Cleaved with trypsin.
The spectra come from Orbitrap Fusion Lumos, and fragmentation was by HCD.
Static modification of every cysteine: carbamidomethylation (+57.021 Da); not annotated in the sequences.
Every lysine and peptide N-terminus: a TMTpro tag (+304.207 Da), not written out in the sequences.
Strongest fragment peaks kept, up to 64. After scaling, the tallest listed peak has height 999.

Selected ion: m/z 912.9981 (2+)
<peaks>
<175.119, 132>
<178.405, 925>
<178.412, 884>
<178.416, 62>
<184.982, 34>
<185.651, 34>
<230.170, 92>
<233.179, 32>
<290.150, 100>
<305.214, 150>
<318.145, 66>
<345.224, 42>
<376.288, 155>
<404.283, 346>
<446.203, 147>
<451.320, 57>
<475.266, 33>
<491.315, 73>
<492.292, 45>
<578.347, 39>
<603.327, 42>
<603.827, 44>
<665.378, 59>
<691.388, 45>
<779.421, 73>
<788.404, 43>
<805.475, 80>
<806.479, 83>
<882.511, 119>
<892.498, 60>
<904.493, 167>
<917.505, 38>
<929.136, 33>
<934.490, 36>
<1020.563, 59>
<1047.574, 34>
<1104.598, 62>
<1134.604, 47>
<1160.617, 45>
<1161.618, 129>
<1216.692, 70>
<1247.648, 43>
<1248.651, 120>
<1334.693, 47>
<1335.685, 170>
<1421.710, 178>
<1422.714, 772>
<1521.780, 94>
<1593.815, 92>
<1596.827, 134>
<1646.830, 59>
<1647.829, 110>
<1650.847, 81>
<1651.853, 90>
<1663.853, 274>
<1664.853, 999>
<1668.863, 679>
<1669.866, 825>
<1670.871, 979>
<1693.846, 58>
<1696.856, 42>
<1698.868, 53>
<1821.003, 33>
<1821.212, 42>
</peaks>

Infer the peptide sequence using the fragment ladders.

Precursor m/z 912.9981 at 2+ works out to 1823.982 Da neutral mass.

The y ladder begins at 19.018 (water plus a proton) and is read from the C-terminus:
y1 175.119: +156.101 = R
y3 345.224: +170.105 = possibly A + V, or G + L/I (order not shown)
y4 492.292: +147.068 = F
y6 691.388: +199.096 = possibly A + Q (order not shown)
y? 1160.617: +469.229 = a stretch that the mass alone does not identify
y? 1247.648: +87.031 = S
y? 1421.710: +174.062 = tentatively S + S
Gap between the last y ion and the whole peptide (MH+): 403.28 = V with the terminal +304.21

Take a proton (1.007) as the start and read the b series from the N-terminus:
b1 404.283: +403.276 = V with the terminal +304.21
b2 491.315: +87.032 = S
b3 578.347: +87.032 = S
b4 665.378: +87.031 = S
b? 779.421: +114.043 = tentatively N, or G + G
b? 892.498: +113.077 = L/I
b? 1020.563: +128.065 = Q
b? 1134.604: +114.041 = N

Partial sequence: VSSS[114.043 Da]LQN[199.096 Da]F[170.105 Da]R. L stands for leucine or isoleucine, which have the same mass.

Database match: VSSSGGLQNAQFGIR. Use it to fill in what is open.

114.043 = GG (calculated 114.043)
199.096 = AQ (calculated 199.096)
170.105 = GI (calculated 170.106)
The peptide's calculated mass is 1823.981 Da.

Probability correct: 0.99
What each peak is: y1 (175.119), cleaved tag (305.214), y3 (345.224), a1 (376.288), b1 (404.283), y4-NH3 (475.266), b2 (491.315), y4 (492.292), b3 (578.347), y5-NH3 (603.327), b4 (665.378), y6 (691.388), b6 (779.421), y7-NH3 (788.404), b7 (892.498), b8 (1020.563), b9 (1134.604), y11 (1160.617), y12 (1247.648), y14 (1421.710)